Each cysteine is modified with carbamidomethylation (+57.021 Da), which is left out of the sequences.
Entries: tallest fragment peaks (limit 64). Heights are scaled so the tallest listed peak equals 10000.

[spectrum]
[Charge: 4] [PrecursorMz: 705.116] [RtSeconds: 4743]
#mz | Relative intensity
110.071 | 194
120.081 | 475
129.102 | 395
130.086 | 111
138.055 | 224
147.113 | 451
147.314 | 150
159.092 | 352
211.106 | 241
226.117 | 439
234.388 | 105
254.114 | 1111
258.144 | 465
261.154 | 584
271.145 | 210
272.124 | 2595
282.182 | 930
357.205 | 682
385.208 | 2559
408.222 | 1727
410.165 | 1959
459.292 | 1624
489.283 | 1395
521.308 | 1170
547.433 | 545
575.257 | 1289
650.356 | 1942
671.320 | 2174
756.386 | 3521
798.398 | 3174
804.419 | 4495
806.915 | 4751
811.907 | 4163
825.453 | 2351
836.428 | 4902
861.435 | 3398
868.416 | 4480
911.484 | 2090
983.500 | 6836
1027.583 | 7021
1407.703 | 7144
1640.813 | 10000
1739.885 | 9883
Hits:
1. EVVAGHDGTWVAHPALVPIAM(ox)EIFNK: 0.90
PTMs: oxidation on M21 | Formula: C129H197N33O36S | Intensity explained: 47% | Cleavages seen: 8 of 25 | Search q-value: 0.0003 | From protein: Malate synthase (MS1, Q6X898) | Residues: 358-383 | Organism: Chlamydomonas reinhardtii | Order not shown by the fragments: E1-L16, P18-I19, A20-M21
Assigned peaks: 1640.813 -> b16+; 1739.885 -> b17+; 804.419 -> y7-CH4SO+; 868.416 -> y7+; 811.907 -> b16-H2O++; 861.435 -> b17-H2O++; 825.453 -> y15-NH3++; 671.320 -> b13-H2O++; 650.356 -> y5+; 408.222 -> y3+; 521.308 -> y4+; 282.182 -> int PAL; 261.154 -> y2+; 120.081 -> immonium F; 147.113 -> y1+; 129.102 -> y1-H2O+; 159.092 -> immonium W; 211.106 -> b2-H2O+; 110.071 -> immonium H; 130.086 -> y1-NH3+

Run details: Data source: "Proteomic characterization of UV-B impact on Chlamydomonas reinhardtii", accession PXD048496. Organism of origin: Chlamydomonas reinhardtii. Conditions of this sample: material: cells, membrane-enriched pellet; treatment: UV-B; time: 16 h; medium: High Salt Medium. Protease: trypsin. The measurements were made on Q Exactive HF.